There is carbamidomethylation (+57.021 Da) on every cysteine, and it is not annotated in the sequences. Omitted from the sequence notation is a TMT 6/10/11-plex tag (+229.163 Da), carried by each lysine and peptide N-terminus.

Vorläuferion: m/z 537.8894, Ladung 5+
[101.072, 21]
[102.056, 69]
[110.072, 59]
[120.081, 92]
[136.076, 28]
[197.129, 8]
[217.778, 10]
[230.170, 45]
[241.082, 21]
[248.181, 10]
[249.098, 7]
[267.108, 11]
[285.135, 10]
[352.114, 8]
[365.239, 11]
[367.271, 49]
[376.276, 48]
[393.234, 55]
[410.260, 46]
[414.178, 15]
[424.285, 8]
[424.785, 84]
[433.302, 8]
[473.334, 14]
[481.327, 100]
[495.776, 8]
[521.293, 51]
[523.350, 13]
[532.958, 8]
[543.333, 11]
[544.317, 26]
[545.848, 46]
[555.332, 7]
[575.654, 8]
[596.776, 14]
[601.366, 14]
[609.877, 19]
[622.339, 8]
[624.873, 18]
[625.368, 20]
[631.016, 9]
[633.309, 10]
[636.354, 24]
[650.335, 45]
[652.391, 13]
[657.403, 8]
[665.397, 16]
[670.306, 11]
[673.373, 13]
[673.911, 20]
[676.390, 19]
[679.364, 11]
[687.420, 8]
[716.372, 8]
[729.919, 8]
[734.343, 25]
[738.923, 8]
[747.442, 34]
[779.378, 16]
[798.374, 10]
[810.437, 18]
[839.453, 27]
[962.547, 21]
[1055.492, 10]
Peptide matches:
- YQEEFEHFQQELDKK [0.99]
Modified residues: only the fixed ones
Monoisotopic mass: 2684.4055 Da
Explained intensity: 75%
Backbone bonds with an ion: 13 of 14
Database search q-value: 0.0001
Protein's organism: Rattus norvegicus
Precursor neutral mass: 2684.411 Da
Ion assignments:
[101.072, 21] [imm Q]
[102.056, 69] [imm E]
[110.072, 59] [imm H]
[120.081, 92] [imm F]
[136.076, 28] [imm Y]
[197.129, 8] [?]
[217.778, 10] [?]
[230.170, 45] [tag ion]
[241.082, 21] [?]
[248.181, 10] [?]
[249.098, 7] [internal EH-H2O]
[267.108, 11] [internal EH]
[285.135, 10] [internal HF]
[352.114, 8] [?]
[365.239, 11] [a1]
[367.271, 49] [y2(2+)]
[376.276, 48] [y1]
[393.234, 55] [b1]
[410.260, 46] [?]
[414.178, 15] [internal FEH]
[424.285, 8] [?]
[424.785, 84] [y3(2+)]
[433.302, 8] [?]
[473.334, 14] [?]
[481.327, 100] [y4(2+)]
[495.776, 8] [?]
[521.293, 51] [b2]
[523.350, 13] [?]
[532.958, 8] [?]
[543.333, 11] [?]
[544.317, 26] [y9(3+)]
[545.848, 46] [y5(2+)]
[555.332, 7] [?]
[575.654, 8] [?]
[596.776, 14] [b7(2+)]
[601.366, 14] [y6-NH3(2+)]
[609.877, 19] [y6(2+)]
[622.339, 8] [a3]
[624.873, 18] [?]
[625.368, 20] [?]
[631.016, 9] [?]
[633.309, 10] [b3-NH3]
[636.354, 24] [y11(3+)]
[650.335, 45] [b3]
[652.391, 13] [?]
[657.403, 8] [?]
[665.397, 16] [y7-NH3(2+)]
[670.306, 11] [b8(2+)]
[673.373, 13] [?]
[673.911, 20] [y7(2+)]
[676.390, 19] [?]
[679.364, 11] [y12(3+)]
[687.420, 8] [?]
[716.372, 8] [?]
[729.919, 8] [?]
[734.343, 25] [b9(2+)]
[738.923, 8] [y8-NH3(2+)]
[747.442, 34] [y8(2+)]
[779.378, 16] [b4]
[798.374, 10] [b10(2+)]
[810.437, 18] [?]
[839.453, 27] [?]
[962.547, 21] [?]
[1055.492, 10] [b6]

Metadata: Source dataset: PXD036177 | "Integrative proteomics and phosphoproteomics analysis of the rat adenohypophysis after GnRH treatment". Organism of origin: Rattus norvegicus. Conditions of this sample: material: adenohypophysis; multiplexed conditions: negative control and GnRH (gonadorelin) treated. Protein digestion was performed with trypsin. Tandem mass spectra were obtained on Q Exactive HF by means of HCD fragmentation.